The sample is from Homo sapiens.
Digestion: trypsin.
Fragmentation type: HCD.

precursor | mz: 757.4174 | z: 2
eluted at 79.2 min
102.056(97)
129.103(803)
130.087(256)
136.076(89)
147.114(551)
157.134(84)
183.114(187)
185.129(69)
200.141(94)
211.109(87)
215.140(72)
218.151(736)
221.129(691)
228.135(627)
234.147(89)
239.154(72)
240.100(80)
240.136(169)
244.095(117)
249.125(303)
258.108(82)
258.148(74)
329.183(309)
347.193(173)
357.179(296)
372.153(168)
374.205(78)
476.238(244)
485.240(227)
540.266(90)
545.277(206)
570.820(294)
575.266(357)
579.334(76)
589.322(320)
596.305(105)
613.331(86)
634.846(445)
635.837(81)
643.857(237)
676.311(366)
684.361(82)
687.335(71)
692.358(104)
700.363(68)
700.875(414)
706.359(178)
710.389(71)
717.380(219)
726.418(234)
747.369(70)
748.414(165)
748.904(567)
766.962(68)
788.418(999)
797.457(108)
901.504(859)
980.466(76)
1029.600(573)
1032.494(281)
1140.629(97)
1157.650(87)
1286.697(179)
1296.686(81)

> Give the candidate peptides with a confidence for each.
LNEQKLAQLEEAK
Probability: 0.99

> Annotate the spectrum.
immonium E = 102.056; y1-H2O+ = 129.103; y1-NH3+ = 130.087; y1+ = 147.114; int. LA-CO = 157.134; int. LA = 185.129; a2+ = 200.141; b2-NH3+ = 211.109; y2+ = 218.151; b2+ = 228.135; int. EQ-H2O = 240.100; int. NE = 244.095; int. EQ = 258.108; a3+ = 329.183; y3+ = 347.193; b3+ = 357.179; int. NEQ = 372.153; y4+ = 476.238; b4+ = 485.240; y10-NH3++ = 570.820; y10++ = 579.334; y5+ = 589.322; b5-NH3+ = 596.305; b5+ = 613.331; y11-H2O++ = 634.846; y11++ = 643.857; b12++ = 684.361; y12-NH3++ = 692.358; y12++ = 700.875; y6+ = 717.380; b6+ = 726.418; prec-H2O++ = 748.414; prec-NH3++ = 748.904; y7+ = 788.418; b7+ = 797.457; y8+ = 901.504; y9+ = 1029.600; y10-NH3+ = 1140.629; y10+ = 1157.650; y11+ = 1286.697; b11+ = 1296.686

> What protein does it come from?
ATP synthase peripheral stalk subunit b, mitochondrial (ATP5PB, P24539), residues 127 to 139.

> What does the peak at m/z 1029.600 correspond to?
Identity of m/z 1029.600: y9+ - the last 9 residues (KLAQLEEAK), charge 1+.

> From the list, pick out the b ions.
b2, b3, b4, b5, b6, b7, b11 and b12.